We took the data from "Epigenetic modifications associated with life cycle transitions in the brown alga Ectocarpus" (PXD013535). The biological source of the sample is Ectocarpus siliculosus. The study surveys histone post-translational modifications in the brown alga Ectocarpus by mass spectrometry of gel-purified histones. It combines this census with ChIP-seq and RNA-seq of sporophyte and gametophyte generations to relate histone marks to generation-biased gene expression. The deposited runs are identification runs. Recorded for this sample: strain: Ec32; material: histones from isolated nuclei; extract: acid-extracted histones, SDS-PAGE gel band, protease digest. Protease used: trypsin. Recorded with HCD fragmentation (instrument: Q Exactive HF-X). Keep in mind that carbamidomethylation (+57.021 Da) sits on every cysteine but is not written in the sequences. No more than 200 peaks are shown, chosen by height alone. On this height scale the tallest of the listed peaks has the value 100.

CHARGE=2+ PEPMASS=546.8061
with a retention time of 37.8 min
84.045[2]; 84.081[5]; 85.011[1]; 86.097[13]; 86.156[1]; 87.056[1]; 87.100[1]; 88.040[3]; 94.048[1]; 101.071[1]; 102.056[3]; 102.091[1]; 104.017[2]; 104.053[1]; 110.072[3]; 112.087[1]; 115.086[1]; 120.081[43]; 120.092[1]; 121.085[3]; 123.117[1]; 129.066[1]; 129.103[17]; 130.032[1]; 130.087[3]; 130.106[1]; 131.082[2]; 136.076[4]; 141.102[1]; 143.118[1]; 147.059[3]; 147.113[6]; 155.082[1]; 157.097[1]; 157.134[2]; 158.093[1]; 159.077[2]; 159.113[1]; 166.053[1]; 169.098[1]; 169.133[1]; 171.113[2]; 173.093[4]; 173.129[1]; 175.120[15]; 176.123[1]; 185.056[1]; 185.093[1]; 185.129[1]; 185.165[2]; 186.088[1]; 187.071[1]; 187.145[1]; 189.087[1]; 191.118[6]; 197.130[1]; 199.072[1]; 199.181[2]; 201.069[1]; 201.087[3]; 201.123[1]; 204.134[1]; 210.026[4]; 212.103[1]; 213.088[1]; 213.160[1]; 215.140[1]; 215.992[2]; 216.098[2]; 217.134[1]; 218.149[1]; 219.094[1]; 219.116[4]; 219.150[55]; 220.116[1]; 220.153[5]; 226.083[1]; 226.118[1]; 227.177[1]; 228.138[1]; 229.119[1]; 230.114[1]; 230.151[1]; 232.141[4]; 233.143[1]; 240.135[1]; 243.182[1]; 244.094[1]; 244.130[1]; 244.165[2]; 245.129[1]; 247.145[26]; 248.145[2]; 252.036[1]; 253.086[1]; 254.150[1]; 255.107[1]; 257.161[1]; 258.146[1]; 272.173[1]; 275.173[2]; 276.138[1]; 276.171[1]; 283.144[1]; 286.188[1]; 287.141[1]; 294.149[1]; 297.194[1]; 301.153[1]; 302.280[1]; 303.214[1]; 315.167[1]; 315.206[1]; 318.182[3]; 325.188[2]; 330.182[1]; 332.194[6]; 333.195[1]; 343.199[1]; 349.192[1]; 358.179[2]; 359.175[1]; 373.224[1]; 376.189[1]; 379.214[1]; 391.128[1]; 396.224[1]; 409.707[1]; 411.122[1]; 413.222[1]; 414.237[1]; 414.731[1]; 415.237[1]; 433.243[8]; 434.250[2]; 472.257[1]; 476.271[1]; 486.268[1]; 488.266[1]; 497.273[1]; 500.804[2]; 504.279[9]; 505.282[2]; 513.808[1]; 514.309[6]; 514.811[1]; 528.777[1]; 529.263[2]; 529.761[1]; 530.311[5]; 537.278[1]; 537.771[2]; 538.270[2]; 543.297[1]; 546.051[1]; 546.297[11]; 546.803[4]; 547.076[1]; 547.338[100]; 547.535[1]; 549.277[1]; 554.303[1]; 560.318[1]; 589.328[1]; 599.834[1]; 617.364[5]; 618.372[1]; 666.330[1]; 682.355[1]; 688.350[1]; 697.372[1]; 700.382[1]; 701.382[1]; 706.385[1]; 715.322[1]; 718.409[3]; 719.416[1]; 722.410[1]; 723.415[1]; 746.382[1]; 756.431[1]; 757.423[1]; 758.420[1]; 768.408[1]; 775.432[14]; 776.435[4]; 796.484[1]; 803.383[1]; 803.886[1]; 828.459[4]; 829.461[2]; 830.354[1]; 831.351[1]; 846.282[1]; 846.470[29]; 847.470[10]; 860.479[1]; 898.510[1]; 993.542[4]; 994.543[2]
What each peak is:
y1 147.113
y2 275.173
y3 332.194
y4 433.243
y5 504.279
y6 617.364
y7 718.409
y8 775.432
y9 846.470
y10 993.542
y10++ 497.273
b2 247.145
b3 318.182
y1-H2O 129.103
y1-NH3 130.087
y2-H2O 257.161
y2-NH3 258.146
y3-NH3 315.167
y5-H2O 486.268
y5-NH3++ 244.130
y7-NH3 701.382
y8-H2O 757.423
y8-H2O++ 379.214
y9-H2O 828.459
y9-H2O++ 414.731
y10-H2O++ 488.266
a2 219.150
int. AG 129.066
int. GT-CO 131.082
int. AT-H2O 155.082
int. IA-CO 157.134
int. GQ-CO 158.093
int. GT 159.077
int. AT 173.093
int. IA 185.129
int. GQ 186.088
int. TI-CO 187.145
int. FA-CO 191.118
int. TI-H2O 197.130
int. AGT-H2O 212.103
int. TI 215.140
int. FA 219.116
int. AGT 230.114
int. FAG 276.138
int. AGTI 343.199
Q-NH3 immonium 84.045
K-NH3 immonium 84.081
L/I immonium 86.097
Q immonium 101.071
F immonium 120.081
L/I immonium isotope 87.100
F immonium isotope 121.085
y1-H2O isotope 130.106
a2 isotope 220.153
b2 isotope 248.145
y3 isotope 333.195
y4 isotope 434.250
y5 isotope 505.282
y6 isotope 618.372
y7 isotope 719.416
y8-H2O isotope 758.420
y8 isotope 776.435
y9-H2O isotope 829.461
y9 isotope 847.470
y10 isotope 994.543
Sequence: VFAGTIATGQK [99%]
Calculated monoisotopic mass: 1091.5975 Da | Stretches of unproven order: none